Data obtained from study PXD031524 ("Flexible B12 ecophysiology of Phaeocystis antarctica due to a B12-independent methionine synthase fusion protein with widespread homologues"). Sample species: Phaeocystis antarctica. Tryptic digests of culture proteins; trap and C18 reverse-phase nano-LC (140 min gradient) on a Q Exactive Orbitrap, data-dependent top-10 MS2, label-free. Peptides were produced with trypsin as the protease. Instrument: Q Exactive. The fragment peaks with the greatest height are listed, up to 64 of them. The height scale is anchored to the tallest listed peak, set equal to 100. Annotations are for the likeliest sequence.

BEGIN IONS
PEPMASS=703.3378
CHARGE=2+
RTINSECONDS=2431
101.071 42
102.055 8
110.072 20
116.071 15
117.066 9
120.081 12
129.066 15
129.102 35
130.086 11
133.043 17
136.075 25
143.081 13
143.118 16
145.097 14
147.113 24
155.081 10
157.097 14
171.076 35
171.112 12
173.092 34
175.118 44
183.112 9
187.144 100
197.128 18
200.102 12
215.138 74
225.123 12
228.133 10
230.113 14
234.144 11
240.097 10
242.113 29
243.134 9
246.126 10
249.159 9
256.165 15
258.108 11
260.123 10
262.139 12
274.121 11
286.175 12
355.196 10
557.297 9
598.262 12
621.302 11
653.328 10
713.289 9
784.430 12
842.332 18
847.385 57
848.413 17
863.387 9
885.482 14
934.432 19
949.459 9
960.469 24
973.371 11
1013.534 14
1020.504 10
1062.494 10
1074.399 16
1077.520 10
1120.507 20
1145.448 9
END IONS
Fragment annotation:
mz,ion
147.113,y1
262.139,y2
863.387,y7
934.432,y8
1062.494,y9
215.138,b2
129.102,y1-H2O
130.086,y1-NH3
197.128,b2-H2O
187.144,a2
101.071,Q immonium
102.055,E immonium
133.043,C(cam) immonium
Suggested sequence: TLEQAC(+57.02)NDVLDK
Confidence: confident
Elemental formula: C57H96N16O23S
Monoisotopic mass: 1404.6555 Da
Error: +3.9 ppm
Bond coverage: 6 of 11
From protein: Saposin B-type domain-containing protein (PANT1444_LOCUS15511, A0A7S0F1M7)
Position in protein: 149-160
Protein's organism: Phaeocystis antarctica